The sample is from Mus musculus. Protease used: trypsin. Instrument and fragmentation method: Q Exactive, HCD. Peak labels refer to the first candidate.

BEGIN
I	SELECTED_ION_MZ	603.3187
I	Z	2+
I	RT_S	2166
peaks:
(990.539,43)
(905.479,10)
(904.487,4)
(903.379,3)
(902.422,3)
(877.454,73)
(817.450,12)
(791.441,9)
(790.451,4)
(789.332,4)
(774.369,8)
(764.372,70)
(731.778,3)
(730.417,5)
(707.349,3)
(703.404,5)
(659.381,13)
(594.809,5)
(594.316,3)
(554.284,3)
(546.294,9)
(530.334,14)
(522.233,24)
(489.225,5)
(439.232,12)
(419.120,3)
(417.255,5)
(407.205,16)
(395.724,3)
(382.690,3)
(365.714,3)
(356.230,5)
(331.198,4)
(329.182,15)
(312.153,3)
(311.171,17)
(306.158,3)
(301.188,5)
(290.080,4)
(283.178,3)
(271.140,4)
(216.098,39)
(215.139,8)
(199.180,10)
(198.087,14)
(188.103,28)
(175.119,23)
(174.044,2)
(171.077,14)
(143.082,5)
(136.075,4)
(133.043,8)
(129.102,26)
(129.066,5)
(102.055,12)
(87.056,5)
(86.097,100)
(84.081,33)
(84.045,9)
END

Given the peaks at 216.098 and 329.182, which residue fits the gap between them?
For a gap of 113.084, the match is leucine or isoleucine (L/I), with residue mass 113.084.

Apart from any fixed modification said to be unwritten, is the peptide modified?
Yes. Modification(s): a diglycine remnant of ubiquitin on K5.

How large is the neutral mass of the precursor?
(m/z − 1.00728) × 2 = 1204.623 Da.

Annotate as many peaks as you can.
175.12 [y1 +R], 306.16 [y2 +M], 407.21 [y3 +T], 522.23 [y4 +D], 764.37 [y5 +K[+114.0429]], 382.69 [y5++], 877.45 [y6 +I], 439.23 [y6++], 990.54 [y7 +L], 546.29 [y8++ +T], 216.10 [b2 +NT], 329.18 [b3 +L], 198.09 [b2-H2O], 311.17 [b3-H2O], 312.15 [b3-NH3], 87.06 [a1], 188.10 [a2], 301.19 [a3], 594.32 [prec-H2O++], 594.81 [prec-NH3++], 215.14 [int TL], 356.23 [int IK[+114.0429]], 86.10 [immonium L/I]

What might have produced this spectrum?
NTLIK[+114.0429]DTMR - firm

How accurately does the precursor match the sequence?
Error -0.5 ppm vs. calculated m/z 603.3190.

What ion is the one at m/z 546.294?
The peak at m/z 546.294 comes from y8++, that is, the last 8 residues (TLIKDTMR), charge 2+.

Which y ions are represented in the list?
y1, y2, y3, y4, y5, y6, y7 and y8.

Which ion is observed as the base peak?
m/z 86.097 corresponds to immonium L/I, i.e. the immonium ion of leucine or isoleucine.